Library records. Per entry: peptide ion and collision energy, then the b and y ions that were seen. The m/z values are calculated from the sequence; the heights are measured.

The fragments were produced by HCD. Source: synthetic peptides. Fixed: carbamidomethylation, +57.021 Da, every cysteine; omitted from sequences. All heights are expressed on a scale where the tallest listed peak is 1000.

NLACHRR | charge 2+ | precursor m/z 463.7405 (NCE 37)
175.119 | 1000 = y1,
228.134 | 571 = b2,
299.171 | 206 = b3,
314.658 | 117 = y4++,
331.220 | 27 = y2,
350.177 | 219 = y5++,
406.719 | 234 = y6++,
468.279 | 103 = y3,
596.261 | 52 = b5,
628.310 | 70 = y4,
699.347 | 166 = y5,
752.362 | 121 = b6

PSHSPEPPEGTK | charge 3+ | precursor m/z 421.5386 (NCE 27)
147.113 | 46 = y1,
185.092 | 31 = b2,
205.095 | 33 = b4++,
253.622 | 80 = b5++,
266.142 | 32 = y5++,
305.182 | 86 = y3,
314.669 | 903 = y6++,
318.143 | 688 = b6++,
322.151 | 50 = b3,
366.669 | 229 = b7++,
409.183 | 268 = b4,
427.716 | 74 = y8++,
434.225 | 49 = y4,
506.236 | 46 = b5,
531.277 | 656 = y5,
583.278 | 58 = y11++,
628.330 | 1000 = y6,
635.278 | 345 = b6,
757.373 | 22 = y7,
854.425 | 22 = y8,
941.457 | 29 = y9

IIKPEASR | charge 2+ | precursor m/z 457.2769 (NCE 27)
175.119 | 59 = y1,
227.175 | 95 = b2,
280.145 | 16 = y5++,
333.188 | 18 = y3,
344.193 | 555 = y6++,
355.270 | 18 = b3,
400.735 | 73 = y7++,
462.231 | 19 = y4,
559.283 | 1000 = y5,
687.378 | 367 = y6,
800.462 | 47 = y7

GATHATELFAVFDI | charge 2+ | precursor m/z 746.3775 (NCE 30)
132.102 | 194 = y1,
247.129 | 259 = y2,
394.197 | 167 = y3,
464.730 | 220 = b9++,
500.248 | 312 = b10++,
668.300 | 172 = b7,
781.384 | 315 = b8,
928.452 | 297 = b9,
999.489 | 1000 = b10,
1098.558 | 612 = b11

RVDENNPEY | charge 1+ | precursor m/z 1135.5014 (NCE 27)
256.177 | 118 = b2,
371.204 | 1000 = b3,
408.177 | 99 = y3,
500.246 | 378 = b4,
614.289 | 190 = b5,
728.332 | 569 = b6,
954.428 | 636 = b8

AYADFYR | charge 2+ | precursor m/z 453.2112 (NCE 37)
175.119 | 589 = y1,
235.108 | 344 = b2,
306.145 | 32 = b3,
338.182 | 117 = y2,
485.251 | 1000 = y3,
600.278 | 373 = y4,
671.315 | 987 = y5,
834.378 | 101 = y6

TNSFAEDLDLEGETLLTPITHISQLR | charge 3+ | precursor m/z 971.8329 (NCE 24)
175.119 | 26 = y1,
216.098 | 277 = b2,
303.130 | 225 = b3,
450.198 | 74 = b4,
503.294 | 32 = y4,
521.235 | 118 = b5,
532.814 | 141 = y9++,
583.338 | 122 = y10++,
616.378 | 20 = y5,
639.880 | 35 = y11++,
650.278 | 63 = b6,
696.422 | 39 = y12++,
746.946 | 65 = y13++,
753.437 | 41 = y6,
765.305 | 68 = b7,
811.467 | 28 = y14++,
839.978 | 317 = y15++,
854.484 | 27 = y7,
878.389 | 57 = b8,
904.499 | 248 = y16++,
961.041 | 273 = y17++,
993.416 | 46 = b9,
1018.555 | 667 = y18++,
1064.621 | 340 = y9,
1075.097 | 325 = y19++,
1106.500 | 19 = b10,
1132.610 | 691 = y20++,
1165.669 | 156 = y10,
1197.132 | 765 = y21++,
1232.650 | 1000 = y22++,
1235.543 | 30 = b11,
1278.753 | 65 = y11,
1306.184 | 362 = y23++,
1349.700 | 505 = y24++,
1391.837 | 12 = y12,
1492.885 | 20 = y13

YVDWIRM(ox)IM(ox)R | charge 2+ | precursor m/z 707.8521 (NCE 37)
175.119 | 1000 = y1,
263.139 | 395 = b2,
378.166 | 490 = b3,
519.273 | 123 = y7++,
564.245 | 141 = b4,
626.320 | 176 = y9++,
833.430 | 161 = b6,
1093.550 | 34 = b8